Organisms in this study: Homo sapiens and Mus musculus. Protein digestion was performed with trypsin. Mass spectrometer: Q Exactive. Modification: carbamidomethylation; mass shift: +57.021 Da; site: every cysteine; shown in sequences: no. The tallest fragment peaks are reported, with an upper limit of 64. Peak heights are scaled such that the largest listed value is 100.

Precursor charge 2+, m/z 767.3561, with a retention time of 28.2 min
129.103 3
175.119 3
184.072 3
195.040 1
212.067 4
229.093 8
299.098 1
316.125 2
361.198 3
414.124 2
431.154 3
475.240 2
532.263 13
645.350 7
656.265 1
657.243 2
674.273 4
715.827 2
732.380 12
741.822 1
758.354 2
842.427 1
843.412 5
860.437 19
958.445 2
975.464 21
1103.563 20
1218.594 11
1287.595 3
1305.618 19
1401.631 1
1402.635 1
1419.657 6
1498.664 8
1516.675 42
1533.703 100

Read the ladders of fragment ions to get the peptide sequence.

The precursor ion at m/z 767.3561 carries charge 2+, so its neutral mass is 1532.698 Da.

y ladder, read from the C-terminal end, beginning with water plus a proton (19.018):
y1 175.119: +156.101 = R
y2 361.198: +186.079 = W
y3 475.240: +114.042 = N
y4 532.263: +57.023 = G
y5 645.350: +113.087 = L/I
y6 732.380: +87.030 = S
y7 860.437: +128.057 = Q
y8 975.464: +115.027 = D
y9 1103.563: +128.099 = K
y10 1218.594: +115.031 = D
y11 1305.618: +87.024 = S
y12 1419.657: +114.039 = N
Mass difference, last y ion to MH+: 114.05 = N

b ions: N-terminus first, starting mass one proton (1.007):
b2 229.093: +228.086 = possibly M + P, or N + N (order not shown)
b3 316.125: +87.032 = S
b4 431.154: +115.029 = D
b6 674.273: +243.119 = possibly D + K, or G + W, or R + S (order not shown)

We match the spectrum to NNSDKDQSLGNWR, calculated mass 1532.697 Da. Caveat: nothing in these steps tells L from I.

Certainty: very high, 99%
Peak annotations: p = 1533.703; y8 = 975.464; y9 = 1103.563; y11 = 1305.618; y7 = 860.437; y4 = 532.263; y6 = 732.380; y10 = 1218.594; b2 = 229.093; y5 = 645.350; y12 = 1419.657; y7-NH3 = 843.412; b2-NH3 = 212.067; b6 = 674.273; y1 = 175.119; y2 = 361.198; b4 = 431.154; p-H2O^2 = 758.354; y8-NH3 = 958.445; b6-NH3 = 657.243; b4-NH3 = 414.124; b3 = 316.125; y3 = 475.240; y12-NH3 = 1402.635; b6-H2O = 656.265; b3-NH3 = 299.098; y7-H2O = 842.427